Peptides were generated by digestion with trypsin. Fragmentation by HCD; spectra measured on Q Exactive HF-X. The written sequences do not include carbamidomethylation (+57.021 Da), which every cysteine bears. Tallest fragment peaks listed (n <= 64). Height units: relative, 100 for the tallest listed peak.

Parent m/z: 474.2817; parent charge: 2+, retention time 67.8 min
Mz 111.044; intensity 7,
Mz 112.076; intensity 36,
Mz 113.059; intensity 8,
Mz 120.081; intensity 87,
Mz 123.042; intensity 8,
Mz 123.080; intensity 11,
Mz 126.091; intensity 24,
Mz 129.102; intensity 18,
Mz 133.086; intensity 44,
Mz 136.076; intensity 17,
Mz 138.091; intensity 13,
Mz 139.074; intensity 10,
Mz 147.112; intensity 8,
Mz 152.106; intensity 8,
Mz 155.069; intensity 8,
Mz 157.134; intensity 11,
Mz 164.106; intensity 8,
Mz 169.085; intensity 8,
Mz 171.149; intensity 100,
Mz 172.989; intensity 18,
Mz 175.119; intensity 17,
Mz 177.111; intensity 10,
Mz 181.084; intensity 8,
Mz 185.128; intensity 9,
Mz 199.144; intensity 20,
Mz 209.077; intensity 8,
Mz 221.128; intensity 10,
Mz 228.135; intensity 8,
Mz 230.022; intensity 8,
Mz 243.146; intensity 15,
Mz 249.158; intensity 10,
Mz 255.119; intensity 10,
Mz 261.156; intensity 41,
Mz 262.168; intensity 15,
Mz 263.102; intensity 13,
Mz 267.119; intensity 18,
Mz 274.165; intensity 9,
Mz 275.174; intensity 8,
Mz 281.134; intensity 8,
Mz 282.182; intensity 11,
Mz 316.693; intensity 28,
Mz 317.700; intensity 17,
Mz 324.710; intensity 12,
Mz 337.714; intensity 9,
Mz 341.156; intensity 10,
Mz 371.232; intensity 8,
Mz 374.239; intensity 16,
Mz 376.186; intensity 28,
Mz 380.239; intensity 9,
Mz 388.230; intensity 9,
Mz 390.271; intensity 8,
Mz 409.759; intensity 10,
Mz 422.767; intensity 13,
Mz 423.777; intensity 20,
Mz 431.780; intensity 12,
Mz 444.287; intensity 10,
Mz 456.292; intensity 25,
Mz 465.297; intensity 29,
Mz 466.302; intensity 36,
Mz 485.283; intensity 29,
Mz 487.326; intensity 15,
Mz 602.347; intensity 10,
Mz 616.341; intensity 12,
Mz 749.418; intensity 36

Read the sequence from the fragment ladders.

The 2+ precursor at m/z 474.2817 corresponds to a neutral mass of 946.549 Da.

y fragments, read from the C-terminus, starting with one water and one proton (19.018):
y1 147.112: +128.094 = K
y2 261.156: +114.044 = N
y3 374.239: +113.083 = L/I
y4 487.326: +113.087 = L/I
y5 602.347: +115.021 = D
y6 749.418: +147.071 = F
MH+ minus the last y ion: 198.14 = possibly V + V

The steps fix [198.14 Da]FDLLNK, where a mass stands for residues that they leave open. Each L may be isoleucine.

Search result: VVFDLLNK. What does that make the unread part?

- VV: calculated 198.137, observed 198.14
The whole peptide comes to 946.549 Da, against 946.549 measured.

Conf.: confident
Fragment assignments: {"147.11": "y1", "261.16": "y2", "374.24": "y3", "487.33": "y4", "602.35": "y5", "749.42": "y6", "199.14": "b2", "129.10": "y1-H2O", "243.15": "y2-H2O", "171.15": "a2", "376.19": "int. FDL", "120.08": "imm. F"}